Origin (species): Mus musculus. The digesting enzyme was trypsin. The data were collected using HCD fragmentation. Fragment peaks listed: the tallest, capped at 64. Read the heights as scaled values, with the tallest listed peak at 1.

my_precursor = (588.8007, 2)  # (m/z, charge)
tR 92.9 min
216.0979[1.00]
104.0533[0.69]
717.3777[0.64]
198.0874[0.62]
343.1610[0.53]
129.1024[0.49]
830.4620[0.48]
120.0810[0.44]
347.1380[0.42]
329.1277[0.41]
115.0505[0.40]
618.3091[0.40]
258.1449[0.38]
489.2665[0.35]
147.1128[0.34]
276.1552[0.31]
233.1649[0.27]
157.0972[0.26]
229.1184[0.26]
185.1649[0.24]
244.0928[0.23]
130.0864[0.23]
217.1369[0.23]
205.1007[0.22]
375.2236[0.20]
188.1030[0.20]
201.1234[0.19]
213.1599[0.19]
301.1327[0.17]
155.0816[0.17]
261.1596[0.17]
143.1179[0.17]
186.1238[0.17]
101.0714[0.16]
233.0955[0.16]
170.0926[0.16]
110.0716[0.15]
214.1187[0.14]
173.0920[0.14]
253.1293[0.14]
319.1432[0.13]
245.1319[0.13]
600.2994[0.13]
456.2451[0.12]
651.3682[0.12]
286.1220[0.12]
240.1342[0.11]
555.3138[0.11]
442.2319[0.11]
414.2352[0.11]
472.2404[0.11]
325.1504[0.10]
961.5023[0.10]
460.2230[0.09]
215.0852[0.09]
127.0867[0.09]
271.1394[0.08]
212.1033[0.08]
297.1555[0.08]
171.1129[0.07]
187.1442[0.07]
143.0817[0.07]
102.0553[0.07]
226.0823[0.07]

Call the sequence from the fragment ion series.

Charge 2+ and m/z 588.8007 put the neutral mass of the precursor at 1175.587 Da.

y fragments, read from the C-terminus, starting with one water and one proton (19.018):
y1 147.1128: +128.0950 = K
y2 276.1552: +129.0424 = E
y3 375.2236: +99.0684 = V
y4 489.2665: +114.0429 = N
y5 618.3091: +129.0426 = E
y6 717.3777: +99.0686 = V
y7 830.4620: +113.0843 = L/I
y8 961.5023: +131.0403 = M
Gap from the last y ion to MH+: 215.09 = a gap that may be N + T, or Q + S (this step gives no order)

b series from the N-terminal end, starting value H+ (1.007):
b 115.0505: +114.0432 = perhaps N, or G + G
b 216.0979: +101.0474 = T
b 347.1380: +131.0401 = M
b 460.2230: +113.0850 = L/I

Putting the steps together: <114.0432>TMLVENVEK. This is not a full sequence. Mass does not tell L from I, so L stands for either.

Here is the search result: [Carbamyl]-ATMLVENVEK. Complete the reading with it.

[Carbamyl]-A accounts for the 114.0432 gap (calc. 114.043).
Its calculated mass is 1175.586 Da, and the precursor gives 1175.587.

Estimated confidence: high
Ions assigned: y1 at 147.11; y2 at 276.16; y3 at 375.22; y4 at 489.27; y5 at 618.31; y6 at 717.38; y7 at 830.46; y8 at 961.50; b1 at 115.05; b2 at 216.10; b3 at 347.14; b4 at 460.22; y1-H2O at 129.10; y1-NH3 at 130.09; y2-H2O at 258.14; y4-NH3 at 472.24; y5-H2O at 600.30; b2-H2O at 198.09; b3-H2O at 329.13; a2 at 188.10; a3 at 319.14; int(LV-CO) at 185.16; int(NV-CO) at 186.12; int(VE-CO) at 201.12; int(TM-CO) at 205.10; int(LV) at 213.16; int(NV) at 214.12; int(TM-H2O) at 215.09; int(ML-CO) at 217.14; int(EN-H2O) at 226.08; int(VE) at 229.12; int(TM) at 233.10; int(EN) at 244.09; int(ML) at 245.13; int(VEN-H2O) at 325.15; int(VEN) at 343.16; int(VENV) at 442.23; int(LVEN) at 456.25; Imm-E at 102.06; Imm-M at 104.05